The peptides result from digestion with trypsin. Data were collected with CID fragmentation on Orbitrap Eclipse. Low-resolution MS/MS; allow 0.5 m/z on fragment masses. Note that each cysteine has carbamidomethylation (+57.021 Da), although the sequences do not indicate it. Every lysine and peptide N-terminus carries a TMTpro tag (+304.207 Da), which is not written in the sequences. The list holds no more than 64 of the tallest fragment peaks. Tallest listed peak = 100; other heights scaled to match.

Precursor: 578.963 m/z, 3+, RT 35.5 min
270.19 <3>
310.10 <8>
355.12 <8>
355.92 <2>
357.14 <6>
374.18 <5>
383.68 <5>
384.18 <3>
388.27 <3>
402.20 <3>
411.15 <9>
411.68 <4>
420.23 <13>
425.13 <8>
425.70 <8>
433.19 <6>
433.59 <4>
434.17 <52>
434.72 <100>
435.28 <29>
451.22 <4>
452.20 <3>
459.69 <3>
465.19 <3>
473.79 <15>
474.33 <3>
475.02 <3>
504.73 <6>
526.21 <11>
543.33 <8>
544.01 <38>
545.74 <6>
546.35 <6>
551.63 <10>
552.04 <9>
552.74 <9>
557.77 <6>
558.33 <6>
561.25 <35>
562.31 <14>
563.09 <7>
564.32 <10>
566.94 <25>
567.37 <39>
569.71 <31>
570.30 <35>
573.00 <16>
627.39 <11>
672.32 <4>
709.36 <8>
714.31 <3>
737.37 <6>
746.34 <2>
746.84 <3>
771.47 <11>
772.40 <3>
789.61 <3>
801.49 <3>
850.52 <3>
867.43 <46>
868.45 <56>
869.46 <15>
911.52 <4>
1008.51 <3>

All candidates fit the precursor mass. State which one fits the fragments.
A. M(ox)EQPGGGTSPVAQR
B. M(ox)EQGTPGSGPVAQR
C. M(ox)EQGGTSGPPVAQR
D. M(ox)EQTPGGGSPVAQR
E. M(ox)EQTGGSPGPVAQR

Answer: B, M(ox)EQGTPGSGPVAQR.

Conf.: firm, 99%
Peak identities: 374.18 is y3; 425.70 is y9-H2O++; 434.72 is y9++; 564.32 is b2-NH3; 570.30 is y5; 573.00 is p-H2O+++; 627.39 is y6; 709.36 is b3; 714.31 is y7; 771.47 is y8; 772.40 is y8 isotope; 867.43 is b5; 868.45 is y9; 869.46 is y9 isotope; 1008.51 is y11-H2O